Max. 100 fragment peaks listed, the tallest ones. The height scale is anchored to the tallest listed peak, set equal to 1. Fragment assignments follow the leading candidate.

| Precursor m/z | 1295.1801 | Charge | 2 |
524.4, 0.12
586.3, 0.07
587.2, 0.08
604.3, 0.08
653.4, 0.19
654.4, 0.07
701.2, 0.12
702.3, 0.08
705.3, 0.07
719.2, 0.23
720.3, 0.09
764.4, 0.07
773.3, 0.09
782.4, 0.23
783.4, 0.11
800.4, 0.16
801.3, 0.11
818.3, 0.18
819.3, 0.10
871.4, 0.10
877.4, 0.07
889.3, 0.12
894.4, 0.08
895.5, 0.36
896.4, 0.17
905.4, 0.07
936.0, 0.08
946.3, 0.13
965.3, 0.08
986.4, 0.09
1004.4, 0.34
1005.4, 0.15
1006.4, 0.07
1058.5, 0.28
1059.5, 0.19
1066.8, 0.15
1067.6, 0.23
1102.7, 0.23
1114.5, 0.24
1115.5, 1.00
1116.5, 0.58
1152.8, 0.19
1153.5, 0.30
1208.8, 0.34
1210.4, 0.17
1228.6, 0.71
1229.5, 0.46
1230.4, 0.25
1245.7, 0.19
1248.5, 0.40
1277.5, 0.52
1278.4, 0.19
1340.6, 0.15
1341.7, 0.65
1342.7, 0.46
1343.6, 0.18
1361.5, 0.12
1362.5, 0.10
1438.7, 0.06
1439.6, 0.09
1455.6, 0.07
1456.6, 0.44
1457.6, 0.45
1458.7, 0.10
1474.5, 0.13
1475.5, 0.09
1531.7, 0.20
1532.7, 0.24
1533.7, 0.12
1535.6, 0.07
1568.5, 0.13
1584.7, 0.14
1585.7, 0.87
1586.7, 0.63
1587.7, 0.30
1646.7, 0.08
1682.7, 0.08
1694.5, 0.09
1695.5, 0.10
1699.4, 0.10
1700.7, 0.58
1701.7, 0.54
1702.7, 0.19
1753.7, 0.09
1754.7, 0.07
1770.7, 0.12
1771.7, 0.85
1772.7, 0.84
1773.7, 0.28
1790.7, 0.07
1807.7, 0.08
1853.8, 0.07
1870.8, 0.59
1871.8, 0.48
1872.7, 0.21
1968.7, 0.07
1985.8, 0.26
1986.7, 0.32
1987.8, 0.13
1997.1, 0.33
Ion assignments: {"524.4": "y4", "653.4": "y5 +E", "782.4": "y6 +E", "895.5": "y7 +L", "1058.5": "y8 +Y", "1115.5": "y9 +G", "1228.6": "y10 +L", "1341.7": "y11 +I", "1456.6": "y12 +D", "1585.7": "y13 +E", "1700.7": "y14 +D", "1771.7": "y15 +A", "1870.8": "y16 +V", "936.0": "y16²⁺", "1985.8": "y17 +D", "1066.8": "y18²⁺ +F", "1102.7": "y19²⁺ +A", "1153.5": "y20²⁺ +T", "1245.7": "y22²⁺ +GQ", "604.3": "b6", "719.2": "b7 +D", "818.3": "b8 +V", "889.3": "b9 +A", "1004.4": "b10 +D", "1248.5": "b12 +ED", "1361.5": "b13 +I", "1474.5": "b14 +L", "1531.7": "b15 +G", "1694.5": "b16 +Y", "1807.7": "b17 +L", "764.4": "y6-H2O", "1438.7": "y12-H2O", "1682.7": "y14-H2O", "1753.7": "y15-H2O", "1853.8": "y16-NH3", "1968.7": "y17-NH3", "586.3": "b6-H2O", "587.2": "b6-NH3", "701.2": "b7-H2O", "800.4": "b8-H2O", "871.4": "b9-H2O", "986.4": "b10-H2O", "1790.7": "b17-NH3", "654.4": "y5 iso1", "720.3": "b7 iso1", "783.4": "y6 iso1", "819.3": "b8 iso1", "896.4": "y7 iso1", "1005.4": "b10 iso1", "1059.5": "y8 iso1", "1116.5": "y9 iso1", "1229.5": "y10 iso1", "1342.7": "y11 iso1", "1362.5": "b13 iso1", "1475.5": "b14 iso1", "1532.7": "b15 iso1", "1586.7": "y13 iso1", "1695.5": "b16 iso1", "1701.7": "y14 iso1", "1772.7": "y15 iso1", "1871.8": "y16 iso1", "1986.7": "y17 iso1"}
Proposed peptide: VGQTAFDVADEDILGYLEELQK(+4)K(+4) (99%)
Modified residues: a SILAC label on K22 and a SILAC label on K23
Molecular formula: C115H173[2H]8N27O40
Calculated monoisotopic mass: 2588.3461 Da
Precursor mass error: -0.2 ppm
Observed mass: 2588.346 Da
Residues the ladder does not order: G2-Q3, L20-K23

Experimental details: The sample was taken from Homo sapiens. Sample conditions: strain: 293T; material: cell lysate; extract: streptavidin affinity purification. enzyme=trypsin. The instrument in this experiment was LTQ Orbitrap Velos. Fragment m/z values are accurate only to about 0.5.